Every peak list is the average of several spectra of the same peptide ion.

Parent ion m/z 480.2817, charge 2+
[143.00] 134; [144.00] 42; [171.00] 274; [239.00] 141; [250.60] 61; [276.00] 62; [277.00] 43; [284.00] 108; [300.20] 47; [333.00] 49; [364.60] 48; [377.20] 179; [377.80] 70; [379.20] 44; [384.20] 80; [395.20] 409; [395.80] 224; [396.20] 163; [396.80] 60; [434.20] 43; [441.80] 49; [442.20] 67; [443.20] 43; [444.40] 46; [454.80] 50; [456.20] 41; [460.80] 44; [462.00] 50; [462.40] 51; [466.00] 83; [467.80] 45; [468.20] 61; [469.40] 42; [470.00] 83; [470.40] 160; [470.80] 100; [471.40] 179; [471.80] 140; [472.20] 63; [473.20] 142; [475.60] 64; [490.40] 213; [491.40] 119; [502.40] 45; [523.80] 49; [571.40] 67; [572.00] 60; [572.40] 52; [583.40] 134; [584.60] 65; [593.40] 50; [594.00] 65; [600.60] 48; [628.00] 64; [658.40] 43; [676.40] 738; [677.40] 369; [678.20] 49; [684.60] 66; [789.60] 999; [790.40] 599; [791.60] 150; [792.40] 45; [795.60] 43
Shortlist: {"AVLWLTEK": "99%"}
Molecular formula: C46H74N10O12
Theoretical neutral mass: 958.5488 Da
Bond coverage: 5 of 7
Order not shown by the fragments: A1-V2, E7-K8
Peak assignments: 789.60 is y6 | 676.40 is y5 | 790.40 is y6 isotope | 395.20 is y6++ | 677.40 is y5 isotope | 171.00 is b2 | 490.40 is y4 | 471.40 is p-H2O++ | 377.20 is y3 | 470.40 is b4 | 473.20 is y4-NH3 | 583.40 is b5 | 143.00 is a2 | 284.00 is b3 | 684.60 is b6 | 584.60 is b5 isotope | 658.40 is y5-H2O | 795.60 is b7-H2O

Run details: In terms of species, the sample is from Danio rerio. Fragmentation mode: CID. Fragment m/z values are accurate only to about 0.5.